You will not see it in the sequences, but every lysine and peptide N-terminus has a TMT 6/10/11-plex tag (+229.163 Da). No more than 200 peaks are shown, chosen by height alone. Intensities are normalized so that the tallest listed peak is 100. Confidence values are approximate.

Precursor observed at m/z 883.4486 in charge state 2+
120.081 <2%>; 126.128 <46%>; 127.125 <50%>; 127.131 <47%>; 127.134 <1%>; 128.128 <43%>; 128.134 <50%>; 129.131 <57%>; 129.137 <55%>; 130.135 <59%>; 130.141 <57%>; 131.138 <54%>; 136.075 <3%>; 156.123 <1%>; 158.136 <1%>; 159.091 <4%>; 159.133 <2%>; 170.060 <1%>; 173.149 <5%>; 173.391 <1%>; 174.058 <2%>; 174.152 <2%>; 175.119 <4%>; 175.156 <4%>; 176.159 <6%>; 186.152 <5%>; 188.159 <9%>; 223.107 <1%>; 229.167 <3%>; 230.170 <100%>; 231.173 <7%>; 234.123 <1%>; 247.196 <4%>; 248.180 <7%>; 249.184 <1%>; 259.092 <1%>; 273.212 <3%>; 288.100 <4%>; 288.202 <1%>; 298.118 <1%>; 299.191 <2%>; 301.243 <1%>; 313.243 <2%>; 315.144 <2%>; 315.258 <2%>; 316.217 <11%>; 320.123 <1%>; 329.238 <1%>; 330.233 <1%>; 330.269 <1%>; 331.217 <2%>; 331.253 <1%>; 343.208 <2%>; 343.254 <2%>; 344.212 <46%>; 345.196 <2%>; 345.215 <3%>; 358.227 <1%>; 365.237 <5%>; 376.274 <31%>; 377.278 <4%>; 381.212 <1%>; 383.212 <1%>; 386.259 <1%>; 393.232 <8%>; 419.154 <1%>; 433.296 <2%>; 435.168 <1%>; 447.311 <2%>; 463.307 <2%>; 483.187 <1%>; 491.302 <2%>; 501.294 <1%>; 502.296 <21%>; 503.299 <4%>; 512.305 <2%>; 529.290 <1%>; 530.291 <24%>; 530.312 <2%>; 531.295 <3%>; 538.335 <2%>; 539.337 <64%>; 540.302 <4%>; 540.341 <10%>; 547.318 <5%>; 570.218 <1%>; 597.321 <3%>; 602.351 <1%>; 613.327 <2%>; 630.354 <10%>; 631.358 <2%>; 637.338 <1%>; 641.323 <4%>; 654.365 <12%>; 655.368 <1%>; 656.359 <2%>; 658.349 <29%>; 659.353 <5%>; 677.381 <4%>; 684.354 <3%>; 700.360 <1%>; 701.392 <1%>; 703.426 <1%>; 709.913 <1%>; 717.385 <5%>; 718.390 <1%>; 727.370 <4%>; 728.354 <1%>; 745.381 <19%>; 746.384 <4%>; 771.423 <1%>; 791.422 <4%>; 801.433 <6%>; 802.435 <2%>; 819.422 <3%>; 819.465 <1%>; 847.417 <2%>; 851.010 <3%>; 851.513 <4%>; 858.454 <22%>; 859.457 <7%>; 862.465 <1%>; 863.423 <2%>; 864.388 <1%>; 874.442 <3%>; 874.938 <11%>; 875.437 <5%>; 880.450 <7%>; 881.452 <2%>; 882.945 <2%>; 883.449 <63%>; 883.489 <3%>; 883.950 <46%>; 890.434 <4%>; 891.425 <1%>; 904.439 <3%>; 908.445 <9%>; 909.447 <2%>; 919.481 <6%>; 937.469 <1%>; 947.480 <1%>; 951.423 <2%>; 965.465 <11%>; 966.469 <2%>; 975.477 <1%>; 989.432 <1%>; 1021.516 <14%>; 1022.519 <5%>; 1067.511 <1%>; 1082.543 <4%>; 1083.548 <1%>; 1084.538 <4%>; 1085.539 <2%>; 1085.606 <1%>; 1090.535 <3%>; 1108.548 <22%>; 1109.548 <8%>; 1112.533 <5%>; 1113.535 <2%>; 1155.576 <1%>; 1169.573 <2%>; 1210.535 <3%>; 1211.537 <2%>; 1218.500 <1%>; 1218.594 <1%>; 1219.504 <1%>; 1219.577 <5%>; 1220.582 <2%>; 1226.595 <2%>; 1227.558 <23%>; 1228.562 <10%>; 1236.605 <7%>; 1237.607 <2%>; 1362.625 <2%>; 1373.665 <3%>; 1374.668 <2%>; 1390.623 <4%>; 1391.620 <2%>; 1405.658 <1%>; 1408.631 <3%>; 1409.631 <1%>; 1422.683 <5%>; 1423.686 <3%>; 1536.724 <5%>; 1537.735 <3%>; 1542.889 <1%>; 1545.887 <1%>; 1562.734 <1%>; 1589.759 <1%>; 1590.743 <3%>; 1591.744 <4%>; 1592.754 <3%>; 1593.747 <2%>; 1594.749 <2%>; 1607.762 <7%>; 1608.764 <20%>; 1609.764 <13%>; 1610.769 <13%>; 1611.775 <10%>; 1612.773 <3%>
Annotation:
| m/z | ion |
|---|---|
| 376.27 | y1 |
| 539.34 | y2 |
| 654.37 | y3 |
| 801.43 | y4 |
| 858.45 | y5 |
| 1021.52 | y6 |
| 1108.55 | y7 |
| 1236.61 | y8 |
| 1422.68 | y9 |
| 344.21 | b1 |
| 530.29 | b2 |
| 658.35 | b3 |
| 745.38 | b4 |
| 908.45 | b5 |
| 965.47 | b6 |
| 1112.53 | b7 |
| 1227.56 | b8 |
| 1390.62 | b9 |
| 637.34 | y3-NH3 |
| 1090.54 | y7-H2O |
| 1218.59 | y8-H2O |
| 1219.58 | y8-NH3 |
| 1405.66 | y9-NH3 |
| 641.32 | b3-NH3 |
| 727.37 | b4-H2O |
| 728.35 | b4-NH3 |
| 890.43 | b5-H2O |
| 891.43 | b5-NH3 |
| 1210.54 | b8-NH3 |
| 316.22 | a1 |
| 502.30 | a2 |
| 630.35 | a3 |
| 717.39 | a4 |
| 880.45 | a5 |
| 937.47 | a6 |
| 1084.54 | a7 |
| 1362.63 | a9 |
| 874.44 | precursor-H2O²⁺ |
| 874.94 | precursor-NH3²⁺ |
| 883.45 | precursor²⁺ |
| 315.14 | WQ internal |
| 320.12 | GFD internal |
| 483.19 | YGFD internal |
| 120.08 | imm F |
| 136.08 | imm Y |
| 159.09 | imm W |
| 230.17 | whole tag |
| 126.13 | reporter ion |
| 127.13 | reporter ion |
| 127.13 | reporter ion |
| 127.13 | reporter ion |
| 128.13 | reporter ion |
| 128.13 | reporter ion |
| 129.13 | reporter ion |
| 129.14 | reporter ion |
| 130.14 | reporter ion |
| 130.14 | reporter ion |
| 131.14 | reporter ion |
| 231.17 | whole tag isotope |
| 345.22 | b1 isotope |
| 377.28 | y1 isotope |
| 503.30 | a2 isotope |
| 531.30 | b2 isotope |
| 540.34 | y2 isotope |
| 631.36 | a3 isotope |
| 655.37 | y3 isotope |
| 659.35 | b3 isotope |
| 718.39 | a4 isotope |
| 746.38 | b4 isotope |
| 802.44 | y4 isotope |
| 859.46 | y5 isotope |
| 875.44 | precursor-NH3²⁺ isotope |
| 881.45 | a5 isotope |
| 883.95 | precursor²⁺ isotope |
| 909.45 | b5 isotope |
| 966.47 | b6 isotope |
| 1022.52 | y6 isotope |
| 1085.54 | a7 isotope |
| 1109.55 | y7 isotope |
| 1113.54 | b7 isotope |
| 1211.54 | b8-NH3 isotope |
| 1220.58 | y8-NH3 isotope |
| 1228.56 | b8 isotope |
| 1237.61 | y8 isotope |
| 1391.62 | b9 isotope |
| 1423.69 | y9 isotope |
Leading candidate: NWQSYGFDYK, probability 0.99
Modifications: only the fixed ones | Theoretical neutral mass: 1764.8877 Da | Share of listed intensity explained: 81% | Cleavages seen: 9 of 9 | From protein: NADH dehydrogenase [ubiquinone] 1 beta subcomplex subunit 11, mitochondrial (NP15.6, Q9V3L7) | Protein positions: 57-66 | Protein's organism: Drosophila melanogaster | Measured neutral mass: 1764.883 Da | Order taken from the database: none

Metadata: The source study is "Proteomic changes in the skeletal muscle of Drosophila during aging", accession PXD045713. Sample species: Drosophila melanogaster. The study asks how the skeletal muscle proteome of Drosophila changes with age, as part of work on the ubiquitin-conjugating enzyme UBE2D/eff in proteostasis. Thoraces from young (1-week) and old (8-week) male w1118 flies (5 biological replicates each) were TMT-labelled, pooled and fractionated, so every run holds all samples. Experimental condition: run type: fraction series; strain: w1118; material: thorax (skeletal muscle), male; mixed conditions: age 1 week and 8 weeks; fraction: 3. The peptides come from proteins digested with trypsin. Precursors were fragmented using HCD; instrument: Orbitrap Fusion.